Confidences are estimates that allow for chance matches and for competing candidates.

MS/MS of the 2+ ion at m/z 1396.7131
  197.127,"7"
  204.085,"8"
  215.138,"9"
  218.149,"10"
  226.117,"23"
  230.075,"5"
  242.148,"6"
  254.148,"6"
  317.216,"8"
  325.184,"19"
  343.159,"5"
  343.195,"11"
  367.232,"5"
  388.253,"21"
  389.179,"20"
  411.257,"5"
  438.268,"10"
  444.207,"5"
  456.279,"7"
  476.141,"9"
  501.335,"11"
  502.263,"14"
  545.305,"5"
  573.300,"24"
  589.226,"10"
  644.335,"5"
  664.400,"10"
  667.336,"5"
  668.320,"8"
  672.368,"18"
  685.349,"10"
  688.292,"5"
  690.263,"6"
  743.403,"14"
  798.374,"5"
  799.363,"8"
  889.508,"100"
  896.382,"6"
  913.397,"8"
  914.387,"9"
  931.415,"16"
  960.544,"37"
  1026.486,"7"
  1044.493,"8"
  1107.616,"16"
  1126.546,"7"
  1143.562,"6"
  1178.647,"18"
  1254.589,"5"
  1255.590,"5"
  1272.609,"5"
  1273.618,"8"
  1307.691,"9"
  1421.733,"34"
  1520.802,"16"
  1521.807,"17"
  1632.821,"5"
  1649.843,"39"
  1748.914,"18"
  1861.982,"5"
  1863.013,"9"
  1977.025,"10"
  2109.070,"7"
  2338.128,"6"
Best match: AGLTLNDMDLVEVNEAFAPQYLAVAK - 99%
Modifications: none; Error: +0.5 ppm; Cleavages seen: 20 of 25; Stretches of unproven order: A1-L3, N6-D7, P19-Q20, A25-K26
Peak labels:
y2	218.149
y3	317.216
y4	388.253
y5	501.335
y6	664.400
y8	889.508
y9	960.544
y10	1107.616
y11	1178.647
y12	1307.691
y13	1421.733
y14	1520.802
y15	1649.843
y16	1748.914
y17	1861.982
y18	1977.025
b3	242.148
b4	343.195
b5	456.279
b7	685.349
b9	931.415
b10	1044.493
b11	1143.562
b12	1272.609
y15-NH3	1632.821
b4-H2O	325.184
b5-H2O	438.268
b7-H2O	667.336
b7-NH3	668.320
b8-H2O	798.374
b8-NH3	799.363
b9-H2O	913.397
b9-NH3	914.387
b10-H2O	1026.486
b11-NH3	1126.546
b12-H2O	1254.589
b12-NH3	1255.590
internal-LT-H2O	197.127
internal-LT	215.138
internal-PQ	226.117
internal-ND	230.075
internal-LND	343.159
internal-PQY	389.179
internal-TLND	444.207
internal-NDMD	476.141
internal-PQYL	502.263
internal-PQYLA	573.300
internal-PQYLAV	672.368
y14 M+1	1521.807

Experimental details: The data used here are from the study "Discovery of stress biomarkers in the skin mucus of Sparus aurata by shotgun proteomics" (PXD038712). The biological material was derived from Sparus aurata. Gilthead seabream were exposed to mild and more intense levels of different stressors (overcrowding, repeated net-handling, hypoxia) in triplicate tanks, with four fish per tank sampled. Skin mucus proteomes were profiled by shotgun proteomics to find minimally invasive stress biomarkers and stress-related pathway changes. Experimental condition: material: skin mucus; treatment: hypoxia. Digestion protease: trypsin. Source instrument: Q Exactive.